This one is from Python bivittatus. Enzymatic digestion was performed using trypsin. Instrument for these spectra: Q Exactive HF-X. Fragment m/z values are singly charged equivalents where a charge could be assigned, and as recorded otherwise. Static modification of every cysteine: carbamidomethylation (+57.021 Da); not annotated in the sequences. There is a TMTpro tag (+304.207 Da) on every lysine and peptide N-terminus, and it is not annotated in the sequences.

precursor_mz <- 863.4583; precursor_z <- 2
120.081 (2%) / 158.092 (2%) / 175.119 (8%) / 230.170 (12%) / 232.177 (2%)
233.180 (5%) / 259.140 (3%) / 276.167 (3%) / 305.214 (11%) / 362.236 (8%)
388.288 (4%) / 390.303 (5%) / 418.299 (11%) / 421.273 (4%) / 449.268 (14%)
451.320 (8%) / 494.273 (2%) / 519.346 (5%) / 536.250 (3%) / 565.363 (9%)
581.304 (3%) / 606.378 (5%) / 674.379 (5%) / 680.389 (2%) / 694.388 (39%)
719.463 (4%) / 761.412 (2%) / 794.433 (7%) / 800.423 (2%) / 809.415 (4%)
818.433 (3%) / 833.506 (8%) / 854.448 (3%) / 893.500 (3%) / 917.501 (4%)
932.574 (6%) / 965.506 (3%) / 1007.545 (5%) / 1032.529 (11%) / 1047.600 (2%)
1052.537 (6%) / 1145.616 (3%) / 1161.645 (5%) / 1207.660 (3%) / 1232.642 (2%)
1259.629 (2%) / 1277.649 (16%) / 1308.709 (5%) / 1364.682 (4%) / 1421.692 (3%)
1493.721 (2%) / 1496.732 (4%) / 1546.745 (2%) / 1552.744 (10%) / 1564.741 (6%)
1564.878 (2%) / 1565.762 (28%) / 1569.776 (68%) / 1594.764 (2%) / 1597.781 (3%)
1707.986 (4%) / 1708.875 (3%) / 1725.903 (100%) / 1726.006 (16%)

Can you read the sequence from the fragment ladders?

The precursor is at m/z 863.4583, its charge is 2+, and its neutral mass is 1724.902 Da.

The y series goes from the C-terminus, and its starting value is water plus a proton (19.018):
y1 175.119: +156.101 = R
y2 276.167: +101.048 = T
y4 494.273: +218.106 = a gap that may be A + F (this step gives no order)
y5 581.304: +87.031 = S
y6 694.388: +113.084 = L/I
y7 809.415: +115.027 = D
y ion 965.506: +156.091 = a gap that may be R, or G + V (this step gives no order)
y ion 1052.537: +87.031 = S
y ion 1277.649: +225.112 = a gap that may be P + Q (this step gives no order)
y ion 1364.682: +87.033 = S
The last y ion falls 361.23 short of MH+, which corresponds to G with the terminal +304.21

Here is the b series, read from the N-terminus and starting from a proton (1.007):
b1 362.236: +361.229 = G with the terminal +304.21
b2 449.268: +87.032 = S
b4 674.379: +225.111 = a gap that may be P + Q (this step gives no order)
b5 761.412: +87.033 = S
b6 818.433: +57.021 = G
b7 917.501: +99.068 = V
b8 1032.529: +115.028 = D
b9 1145.616: +113.087 = L/I
b10 1232.642: +87.026 = S

Combined: GS<gap 225.111>SGVDLS<gap 218.106>TR. These steps give only the mass of each gap. Leu and Ile weigh the same, so both are written L.

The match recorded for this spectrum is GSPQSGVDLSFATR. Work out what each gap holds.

225.111 = PQ (calculated 225.111)
218.106 = FA (calculated 218.106)
Whole peptide: calculated 1724.902 Da, measured 1724.902.

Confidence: 99%
Peaks accounted for:
ion	m/z
y1	175.12
y2	276.17
y4	494.27
y5	581.30
y6	694.39
y7	809.42
y9	965.51
y10	1052.54
y12	1277.65
y13	1364.68
b1	362.24
b2	449.27
b4	674.38
b5	761.41
b6	818.43
b7	917.50
b8	1032.53
b9	1145.62
b10	1232.64
y1-NH3	158.09
y2-NH3	259.14
y12-H2O	1259.63
b6-H2O	800.42
a2	421.27
parent-H2O++	854.45
parent	1725.90
imm(F)	120.08
whole tag	305.21